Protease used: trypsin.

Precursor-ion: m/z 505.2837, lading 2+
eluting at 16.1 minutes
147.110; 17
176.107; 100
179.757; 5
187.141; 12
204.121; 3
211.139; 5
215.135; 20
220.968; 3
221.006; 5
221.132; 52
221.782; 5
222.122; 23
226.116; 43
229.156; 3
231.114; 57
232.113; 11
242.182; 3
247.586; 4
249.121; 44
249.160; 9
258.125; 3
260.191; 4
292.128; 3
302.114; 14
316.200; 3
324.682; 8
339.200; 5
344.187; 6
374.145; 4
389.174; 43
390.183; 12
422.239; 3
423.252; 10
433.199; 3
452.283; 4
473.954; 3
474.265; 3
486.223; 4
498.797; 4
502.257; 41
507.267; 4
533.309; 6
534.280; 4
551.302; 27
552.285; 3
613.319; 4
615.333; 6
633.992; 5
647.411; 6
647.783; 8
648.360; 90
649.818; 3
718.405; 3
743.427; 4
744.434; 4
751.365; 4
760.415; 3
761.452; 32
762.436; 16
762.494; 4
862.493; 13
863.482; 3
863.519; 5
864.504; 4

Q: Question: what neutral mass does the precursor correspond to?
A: The m/z less the proton mass (1.00728), all multiplied by 2, is 1008.553 Da.

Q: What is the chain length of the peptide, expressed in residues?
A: It contains 8 residues.

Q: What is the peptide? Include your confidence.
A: FTLPQYLK [98%]

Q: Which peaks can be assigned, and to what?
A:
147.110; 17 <y1>
176.107; 100 <unassigned>
179.757; 5 <unassigned>
187.141; 12 <unassigned>
204.121; 3 <unassigned>
211.139; 5 <unassigned>
215.135; 20 <unassigned>
220.968; 3 <unassigned>
221.006; 5 <unassigned>
221.132; 52 <a2>
221.782; 5 <unassigned>
222.122; 23 <unassigned>
226.116; 43 <unassigned>
229.156; 3 <unassigned>
231.114; 57 <b2-H2O>
232.113; 11 <unassigned>
242.182; 3 <y2-H2O>
247.586; 4 <unassigned>
249.121; 44 <b2>
249.160; 9 <unassigned>
258.125; 3 <unassigned>
260.191; 4 <y2>
292.128; 3 <unassigned>
302.114; 14 <unassigned>
316.200; 3 <unassigned>
324.682; 8 <y5²⁺>
339.200; 5 <internal LPQ>
344.187; 6 <b3-H2O>
374.145; 4 <unassigned>
389.174; 43 <unassigned>
390.183; 12 <unassigned>
422.239; 3 <unassigned>
423.252; 10 <y3>
433.199; 3 <unassigned>
452.283; 4 <unassigned>
473.954; 3 <unassigned>
474.265; 3 <unassigned>
486.223; 4 <unassigned>
498.797; 4 <unassigned>
502.257; 41 <internal LPQY>
507.267; 4 <unassigned>
533.309; 6 <unassigned>
534.280; 4 <y4-NH3>
551.302; 27 <y4>
552.285; 3 <unassigned>
613.319; 4 <unassigned>
615.333; 6 <unassigned>
633.992; 5 <unassigned>
647.411; 6 <unassigned>
647.783; 8 <unassigned>
648.360; 90 <y5>
649.818; 3 <unassigned>
718.405; 3 <unassigned>
743.427; 4 <unassigned>
744.434; 4 <y6-NH3>
751.365; 4 <unassigned>
760.415; 3 <unassigned>
761.452; 32 <y6>
762.436; 16 <unassigned>
762.494; 4 <unassigned>
862.493; 13 <y7>
863.482; 3 <b7>
863.519; 5 <unassigned>
864.504; 4 <unassigned>

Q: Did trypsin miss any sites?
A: There are none.

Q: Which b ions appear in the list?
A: b2 and b7.

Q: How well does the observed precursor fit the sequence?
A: The calculated value is m/z 505.2895, and the resulting error is -11.4 ppm.